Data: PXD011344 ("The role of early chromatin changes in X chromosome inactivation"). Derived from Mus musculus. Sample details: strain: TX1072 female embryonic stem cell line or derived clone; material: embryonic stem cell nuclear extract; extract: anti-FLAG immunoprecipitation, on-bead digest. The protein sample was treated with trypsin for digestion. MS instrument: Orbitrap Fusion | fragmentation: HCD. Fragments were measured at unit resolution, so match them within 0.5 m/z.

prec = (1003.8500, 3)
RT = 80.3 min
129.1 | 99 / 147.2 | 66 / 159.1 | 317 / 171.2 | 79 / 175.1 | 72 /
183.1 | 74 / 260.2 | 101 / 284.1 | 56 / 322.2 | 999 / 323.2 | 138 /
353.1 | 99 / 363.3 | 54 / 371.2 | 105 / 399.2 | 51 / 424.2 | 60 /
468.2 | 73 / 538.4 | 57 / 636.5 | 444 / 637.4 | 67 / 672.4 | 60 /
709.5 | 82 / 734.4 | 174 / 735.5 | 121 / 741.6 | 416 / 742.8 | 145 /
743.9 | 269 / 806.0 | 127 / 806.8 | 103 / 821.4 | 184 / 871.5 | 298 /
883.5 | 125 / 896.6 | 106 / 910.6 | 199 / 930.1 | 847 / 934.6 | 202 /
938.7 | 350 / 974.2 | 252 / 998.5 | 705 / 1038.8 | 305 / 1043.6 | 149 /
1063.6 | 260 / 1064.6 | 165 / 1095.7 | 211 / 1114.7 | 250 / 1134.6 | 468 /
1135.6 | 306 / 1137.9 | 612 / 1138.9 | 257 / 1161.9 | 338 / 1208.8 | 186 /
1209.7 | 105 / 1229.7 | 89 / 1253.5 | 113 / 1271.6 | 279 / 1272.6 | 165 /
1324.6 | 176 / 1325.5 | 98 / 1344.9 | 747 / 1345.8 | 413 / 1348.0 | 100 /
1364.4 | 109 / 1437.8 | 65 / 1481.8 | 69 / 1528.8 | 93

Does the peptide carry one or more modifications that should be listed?
No, nothing to report.

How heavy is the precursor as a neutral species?
Subtract 1.00728 from the m/z and multiply the result by 3: 3008.528 Da.

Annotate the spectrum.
{"y1": 175.1, "y2": 322.2, "y4": 538.4, "y6": 734.4, "y7": 821.4, "y8": 934.6, "y8^2+": 468.2, "y9": 1063.6, "y10": 1134.6, "y11": 1271.6, "y11^2+": 636.5, "y13": 1481.8, "y13^2+": 741.6, "y22^3+": 871.5, "b2": 171.2, "b3": 284.1, "b4": 399.2, "b8": 896.6, "b10": 1229.7, "b11^2+": 672.4, "b13": 1528.8, "b16^2+": 938.7, "b17^2+": 974.2, "b18^2+": 1038.8, "b24^2+": 1344.9, "a4 or b7^2+": 371.2, "Imm-W": 159.1, "y11 13C": 1272.6}

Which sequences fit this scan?
AVIDLNNRWFNGQPIHAELSPVTDFR (99%)

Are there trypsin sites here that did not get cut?
1; cleavage was missed after R8.

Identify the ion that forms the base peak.
m/z 322.2 is assigned as y2, that is, the last 2 residues (FR), charge 1+.

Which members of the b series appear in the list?
b2, b3, b4, b8, b10, b11, b13, b16, b17, b18 and b24.